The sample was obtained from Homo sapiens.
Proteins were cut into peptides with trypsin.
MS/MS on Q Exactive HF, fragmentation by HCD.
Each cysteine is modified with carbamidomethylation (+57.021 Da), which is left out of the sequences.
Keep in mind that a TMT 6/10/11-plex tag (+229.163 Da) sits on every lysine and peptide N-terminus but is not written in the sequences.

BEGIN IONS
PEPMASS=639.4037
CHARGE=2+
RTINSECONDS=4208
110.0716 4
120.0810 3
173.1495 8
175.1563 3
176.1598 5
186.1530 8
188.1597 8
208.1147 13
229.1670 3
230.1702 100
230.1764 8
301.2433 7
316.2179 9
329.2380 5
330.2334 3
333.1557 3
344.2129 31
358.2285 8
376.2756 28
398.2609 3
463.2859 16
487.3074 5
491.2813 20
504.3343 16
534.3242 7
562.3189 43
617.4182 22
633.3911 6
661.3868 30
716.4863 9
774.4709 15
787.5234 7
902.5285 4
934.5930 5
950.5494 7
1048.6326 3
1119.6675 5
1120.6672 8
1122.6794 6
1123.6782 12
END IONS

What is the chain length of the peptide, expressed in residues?
A total of 7 residues.

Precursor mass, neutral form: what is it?
First m/z − 1.00728, then × 2: 1276.793 Da.

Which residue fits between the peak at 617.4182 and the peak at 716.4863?
Peak-to-peak difference 99.0681; matches valine (V), residue mass 99.0684.

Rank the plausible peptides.
NFAVLQK
Probability correct: 99%
Also possible: n/a

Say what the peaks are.
* 120.0810 = imm. F
* 230.1702 = tag ion
* 316.2179 = a1
* 344.2129 = b1
* 376.2756 = y1
* 463.2859 = a2
* 487.3074 = y2-17
* 491.2813 = b2
* 504.3343 = y2
* 534.3242 = a3
* 562.3189 = b3
* 617.4182 = y3
* 633.3911 = a4
* 661.3868 = b4
* 716.4863 = y4
* 774.4709 = b5
* 787.5234 = y5
* 902.5285 = b6
* 934.5930 = y6

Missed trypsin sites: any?
It has none.

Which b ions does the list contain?
b1, b2, b3, b4, b5 and b6.

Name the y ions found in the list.
y1, y2, y3, y4, y5 and y6.

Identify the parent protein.
Clustered mitochondria protein homolog (CLUH, O75153), residues 296 to 302.